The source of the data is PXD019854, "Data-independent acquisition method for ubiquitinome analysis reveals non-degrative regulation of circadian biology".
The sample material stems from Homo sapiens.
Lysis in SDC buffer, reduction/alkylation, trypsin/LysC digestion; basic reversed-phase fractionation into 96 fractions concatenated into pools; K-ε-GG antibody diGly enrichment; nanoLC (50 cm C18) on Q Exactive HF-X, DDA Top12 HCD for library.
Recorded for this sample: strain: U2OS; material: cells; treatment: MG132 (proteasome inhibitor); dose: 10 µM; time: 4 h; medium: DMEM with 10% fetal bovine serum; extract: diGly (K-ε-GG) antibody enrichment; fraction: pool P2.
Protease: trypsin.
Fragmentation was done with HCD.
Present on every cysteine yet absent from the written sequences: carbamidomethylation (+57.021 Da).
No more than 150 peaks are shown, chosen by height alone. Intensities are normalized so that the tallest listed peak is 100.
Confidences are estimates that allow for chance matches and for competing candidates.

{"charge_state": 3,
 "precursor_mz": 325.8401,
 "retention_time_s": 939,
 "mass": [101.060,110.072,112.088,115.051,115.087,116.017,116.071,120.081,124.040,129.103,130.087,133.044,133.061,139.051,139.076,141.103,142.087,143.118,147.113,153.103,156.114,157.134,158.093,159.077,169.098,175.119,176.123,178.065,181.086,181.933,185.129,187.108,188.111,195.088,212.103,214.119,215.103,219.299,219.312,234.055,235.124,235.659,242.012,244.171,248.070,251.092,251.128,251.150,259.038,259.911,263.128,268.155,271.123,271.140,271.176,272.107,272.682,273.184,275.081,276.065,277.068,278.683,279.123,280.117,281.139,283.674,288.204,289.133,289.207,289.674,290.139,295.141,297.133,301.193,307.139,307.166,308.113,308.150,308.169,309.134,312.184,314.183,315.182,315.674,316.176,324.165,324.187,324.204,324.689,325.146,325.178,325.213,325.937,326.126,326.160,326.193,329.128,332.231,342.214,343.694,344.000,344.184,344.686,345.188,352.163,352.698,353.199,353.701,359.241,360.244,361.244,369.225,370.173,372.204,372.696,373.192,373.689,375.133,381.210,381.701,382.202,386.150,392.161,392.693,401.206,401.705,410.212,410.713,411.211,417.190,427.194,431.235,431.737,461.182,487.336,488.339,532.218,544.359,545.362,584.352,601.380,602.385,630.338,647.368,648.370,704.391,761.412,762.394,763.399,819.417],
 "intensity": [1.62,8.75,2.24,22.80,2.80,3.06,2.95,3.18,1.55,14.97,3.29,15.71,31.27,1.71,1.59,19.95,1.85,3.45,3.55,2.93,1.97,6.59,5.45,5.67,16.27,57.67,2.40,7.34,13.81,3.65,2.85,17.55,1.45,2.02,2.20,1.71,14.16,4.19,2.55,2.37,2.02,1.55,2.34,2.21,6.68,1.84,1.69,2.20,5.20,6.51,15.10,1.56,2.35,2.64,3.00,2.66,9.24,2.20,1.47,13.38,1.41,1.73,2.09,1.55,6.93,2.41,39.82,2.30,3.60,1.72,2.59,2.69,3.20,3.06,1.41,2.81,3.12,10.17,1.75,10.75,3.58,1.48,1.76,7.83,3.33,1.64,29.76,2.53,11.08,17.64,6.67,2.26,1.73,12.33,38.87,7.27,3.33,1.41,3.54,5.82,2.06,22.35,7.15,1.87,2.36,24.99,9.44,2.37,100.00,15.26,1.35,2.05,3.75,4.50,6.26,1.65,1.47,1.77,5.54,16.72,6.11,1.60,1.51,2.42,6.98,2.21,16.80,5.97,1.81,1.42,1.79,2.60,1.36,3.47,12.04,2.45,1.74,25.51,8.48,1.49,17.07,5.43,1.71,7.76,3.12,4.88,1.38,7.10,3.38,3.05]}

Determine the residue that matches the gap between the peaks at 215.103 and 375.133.
The gap amounts to 160.030; the matching residue is cysteine (C) with carbamidomethylation at residue mass 160.031.

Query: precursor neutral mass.
The value is 974.498 Da, the product of (m/z − 1.00728) and 3.

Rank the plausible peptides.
{"VDCK(+114.04)ALR": "firm"}

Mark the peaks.
mz,ion
112.09,R-NH3 immonium
133.04,C(cam) immonium
158.09,y1-NH3+
175.12,y1+
176.12,y1+ isotope
187.11,a2+
188.11,a2+ isotope
215.10,b2+
271.18,y2-NH3+
288.20,y2+
289.21,y2+ isotope
301.19,y4++
342.21,y3-NH3+
359.24,y3+
360.24,y3+ isotope
361.24,y3+ 2nd isotope
372.70,y5-NH3++
375.13,b3+
381.21,y5++
392.69,b6-NH3++
401.21,b6++
401.71,b6++ isotope
584.35,y4-NH3+
601.38,y4+
602.39,y4+ isotope
761.41,y5+